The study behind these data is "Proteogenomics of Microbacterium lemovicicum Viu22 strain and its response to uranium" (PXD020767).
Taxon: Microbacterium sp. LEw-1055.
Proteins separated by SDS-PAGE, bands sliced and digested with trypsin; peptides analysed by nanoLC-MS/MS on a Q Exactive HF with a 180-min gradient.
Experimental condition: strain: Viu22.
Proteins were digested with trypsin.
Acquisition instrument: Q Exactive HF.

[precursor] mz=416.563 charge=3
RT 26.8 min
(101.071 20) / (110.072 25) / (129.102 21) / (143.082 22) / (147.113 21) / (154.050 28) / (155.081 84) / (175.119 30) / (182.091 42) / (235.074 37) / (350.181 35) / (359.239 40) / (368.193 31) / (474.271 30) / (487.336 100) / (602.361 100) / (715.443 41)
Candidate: QAVSM[Oxidation]IDAIRK
Chance of being right: 90%
Formula: C52H94N16O17S
Monoisotopic mass: 1246.6704 Da
Explained intensity: 59%
Bond coverage: 4 of 10
Neutral mass: 1246.667 Da
Order taken from the database: Q1-M5, A8-R10
Fragment matches: 602.361 -> y5; 487.336 -> y4; 182.091 -> b2-H2O; 715.443 -> y6; 235.074 -> int. SM[Oxidation]; 368.193 -> b4-H2O; 129.102 -> y1-H2O; 147.113 -> y1; 101.071 -> a1